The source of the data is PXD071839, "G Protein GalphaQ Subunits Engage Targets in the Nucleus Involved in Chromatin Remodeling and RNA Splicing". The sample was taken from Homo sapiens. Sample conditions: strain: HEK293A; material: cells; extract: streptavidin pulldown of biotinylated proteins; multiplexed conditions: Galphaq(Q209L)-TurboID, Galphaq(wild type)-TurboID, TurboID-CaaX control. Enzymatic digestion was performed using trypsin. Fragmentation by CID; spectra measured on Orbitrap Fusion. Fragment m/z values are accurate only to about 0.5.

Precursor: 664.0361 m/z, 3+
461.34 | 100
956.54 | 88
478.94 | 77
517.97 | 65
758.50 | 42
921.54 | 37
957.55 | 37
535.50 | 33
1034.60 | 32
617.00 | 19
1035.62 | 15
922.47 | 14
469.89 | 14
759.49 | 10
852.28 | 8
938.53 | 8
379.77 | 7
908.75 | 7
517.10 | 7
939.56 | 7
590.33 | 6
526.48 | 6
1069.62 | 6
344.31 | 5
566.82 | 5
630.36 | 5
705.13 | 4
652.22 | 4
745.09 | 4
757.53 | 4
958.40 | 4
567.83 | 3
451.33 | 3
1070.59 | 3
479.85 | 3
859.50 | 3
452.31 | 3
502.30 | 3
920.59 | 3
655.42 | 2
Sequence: [TMTpro]-VADPAYLPTQQDVLR
ID confidence: very strong
Modified residues: a TMTpro tag on the N-terminus; Molecular formula: C83[13C]7H145N21[15N]2O27; Theoretical neutral mass: 1989.0856 Da; Mass error: +0.4 ppm; Share of listed intensity explained: 83%; From protein: Guanine nucleotide-binding protein G(q) subunit alpha (GNAQ, P50148); Species: Homo sapiens; Stretches of unproven order: V1-D3, P4-Y6, T9-Q10, D12-V13
Fragment assignments: {"b6^2": 461.34, "y8": 956.54, "y8^2": 478.94, "b7^2": 517.97, "b6": 921.54, "y8 iso1": 957.55, "y9^2": 535.50, "b7": 1034.60, "y10^2 or b9^2": 617.00, "b7 iso1": 1035.62, "b6 iso1": 922.47, "y8-H2O^2": 469.89, "b13^2": 852.28, "y8-H2O": 938.53, "b14^2": 908.75, "b3": 590.33, "y9": 1069.62, "y5": 630.36, "b11^2": 745.09, "y9 iso1": 1070.59, "y7": 859.50, "y4": 502.30}